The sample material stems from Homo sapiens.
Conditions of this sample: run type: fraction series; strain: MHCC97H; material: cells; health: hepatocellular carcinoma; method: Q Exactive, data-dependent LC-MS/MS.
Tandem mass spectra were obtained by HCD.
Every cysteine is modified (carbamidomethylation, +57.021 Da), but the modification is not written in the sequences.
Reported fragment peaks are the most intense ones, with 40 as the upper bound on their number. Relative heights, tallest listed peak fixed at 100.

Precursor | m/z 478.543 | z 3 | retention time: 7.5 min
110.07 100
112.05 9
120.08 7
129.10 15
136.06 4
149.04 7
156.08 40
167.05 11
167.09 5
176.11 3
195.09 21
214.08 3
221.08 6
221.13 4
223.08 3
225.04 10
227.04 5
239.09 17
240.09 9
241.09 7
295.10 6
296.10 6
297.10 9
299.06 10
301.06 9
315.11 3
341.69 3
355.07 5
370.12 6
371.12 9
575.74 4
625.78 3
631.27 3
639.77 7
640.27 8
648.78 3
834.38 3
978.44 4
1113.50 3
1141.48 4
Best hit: HGSSSGSSSRYGQH - 90%
Chemical formula: C56H84N22O23; Calculated mass: 1432.6080 Da; Intensity explained: 50%; Cleavages seen: 6 of 13; Observed mass: 1432.607 Da
Matched peaks: 156.08 (y1 +H), 834.38 (y7), 978.44 (y9 +GS), 648.78 (y13 2+), 195.09 (b2 +HG), 575.74 (b12 2+), 639.77 (b13 2+ +Q), 640.27 (y13-NH3 2+), 631.27 (b13-NH3 2+), 167.09 (a2), 110.07 (imm. H)